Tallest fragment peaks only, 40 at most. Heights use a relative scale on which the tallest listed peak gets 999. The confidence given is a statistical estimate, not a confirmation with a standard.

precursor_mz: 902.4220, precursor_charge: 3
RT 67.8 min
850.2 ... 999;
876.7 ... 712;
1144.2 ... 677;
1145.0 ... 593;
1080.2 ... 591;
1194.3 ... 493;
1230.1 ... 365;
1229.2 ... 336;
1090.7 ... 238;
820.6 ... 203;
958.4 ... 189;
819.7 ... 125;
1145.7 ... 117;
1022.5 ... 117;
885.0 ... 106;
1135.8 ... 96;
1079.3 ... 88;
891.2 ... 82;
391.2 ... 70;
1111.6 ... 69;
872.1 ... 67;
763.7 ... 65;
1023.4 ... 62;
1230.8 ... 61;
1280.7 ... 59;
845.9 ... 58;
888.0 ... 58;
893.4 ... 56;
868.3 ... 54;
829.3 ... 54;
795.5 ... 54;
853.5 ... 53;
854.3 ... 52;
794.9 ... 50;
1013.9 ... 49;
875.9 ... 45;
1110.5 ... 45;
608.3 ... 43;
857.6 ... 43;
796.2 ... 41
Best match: FTAVEDQYYC(cam)VDC(cam)YKNFVAK(cam)K
Confidence: very weak, 20%
Alternative assignments: FTAVEDQYYC(cam)VDC(cam)YK(cam)NFVAKK, very weak, 10%
Same sequence; the site is what is uncertain.
Peaks accounted for for the first candidate:
mz,ion
391.2,a4
794.9,y12^2
796.2,y18^3
819.7,y19^3
853.5,y20^3
876.7,y13^2
958.4,y14^2
1022.5,y15^2
1079.3,y16^2
1135.8,y17-NH3^2
1144.2,y17^2
1229.2,y19^2

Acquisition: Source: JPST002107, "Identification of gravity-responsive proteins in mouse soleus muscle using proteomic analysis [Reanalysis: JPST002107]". The sample was obtained from Mus musculus. Digestion protease: trypsin. The fragmentation method was CID, and the measurements were made on LTQ Orbitrap Elite. Fragment masses are of low resolution, good to about 0.5 m/z.